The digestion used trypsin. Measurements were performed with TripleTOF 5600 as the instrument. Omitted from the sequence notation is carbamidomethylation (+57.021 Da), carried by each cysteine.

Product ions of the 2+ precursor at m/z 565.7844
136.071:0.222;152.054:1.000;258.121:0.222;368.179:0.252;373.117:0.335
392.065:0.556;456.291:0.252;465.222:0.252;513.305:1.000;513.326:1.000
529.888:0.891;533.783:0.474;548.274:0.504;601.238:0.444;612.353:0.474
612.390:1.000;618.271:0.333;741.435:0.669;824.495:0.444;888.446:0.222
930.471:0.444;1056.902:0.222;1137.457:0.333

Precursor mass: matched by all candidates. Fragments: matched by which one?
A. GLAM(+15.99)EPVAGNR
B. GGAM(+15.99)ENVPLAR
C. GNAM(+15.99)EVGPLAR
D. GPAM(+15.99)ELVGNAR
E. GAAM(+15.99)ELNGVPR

(C)
For the b and y ions, the match counts are 0 for A, 1 for B, 5 for C, 0 for D and 0 for E.

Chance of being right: 99%
Fragment matches: y(5) at 513.305 | y(6) at 612.390 | y(7) at 741.435 | p-CH4SO++ at 533.783 | b(6)-NH3 at 601.238 | b(4)-NH3 at 373.117 | y(4) at 456.291 | y(8) at 888.446